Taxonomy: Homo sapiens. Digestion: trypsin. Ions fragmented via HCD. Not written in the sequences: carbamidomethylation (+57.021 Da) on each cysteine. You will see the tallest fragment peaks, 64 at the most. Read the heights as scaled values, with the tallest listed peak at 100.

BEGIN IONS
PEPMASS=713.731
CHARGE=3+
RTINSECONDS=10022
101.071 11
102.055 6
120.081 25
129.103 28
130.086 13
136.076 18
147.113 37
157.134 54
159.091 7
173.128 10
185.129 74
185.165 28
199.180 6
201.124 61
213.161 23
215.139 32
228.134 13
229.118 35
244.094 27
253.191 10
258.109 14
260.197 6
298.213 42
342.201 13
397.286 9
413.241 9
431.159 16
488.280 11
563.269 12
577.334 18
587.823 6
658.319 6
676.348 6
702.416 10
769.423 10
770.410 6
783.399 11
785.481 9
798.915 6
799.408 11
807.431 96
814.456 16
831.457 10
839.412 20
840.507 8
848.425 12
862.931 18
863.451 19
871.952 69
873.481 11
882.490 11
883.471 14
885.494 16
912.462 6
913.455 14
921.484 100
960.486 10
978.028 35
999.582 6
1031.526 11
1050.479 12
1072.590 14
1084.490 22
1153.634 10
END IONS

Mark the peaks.
147.11 [y1 +K], 260.20 [y2 +I], 488.28 [y4 +NN], 702.42 [y6 +TL], 831.46 [y7 +Q(+0.98)], 807.43 [y14++], 871.95 [y15++ +E], 921.48 [y16++ +V], 978.03 [y17++ +I], 185.13 [b2 +AL], 298.21 [b3 +I], 397.29 [b4 +V], 883.47 [b16++], 129.10 [y1-H2O], 130.09 [y1-NH3], 798.92 [y14-NH3++], 157.13 [a2], 185.17 [internal IV-CO], 201.12 [internal VE-CO], 213.16 [internal IV], 215.14 [internal TL], 228.13 [internal LN], 229.12 [internal VE], 342.20 [internal IVE], 102.06 [Imm-E]

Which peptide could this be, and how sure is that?
ALIVEPSRELAEQ(+0.98)TLNNIK, almost certain, 98%

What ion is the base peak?
That's y16++ at m/z 921.484, in other words the last 16 residues (VEPSRELAEQTLNNIK), charge 2+.

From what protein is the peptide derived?
ATP-dependent RNA helicase DDX1 (DDX1, Q92499), residues 289 to 307.

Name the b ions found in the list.
b2, b3, b4 and b16.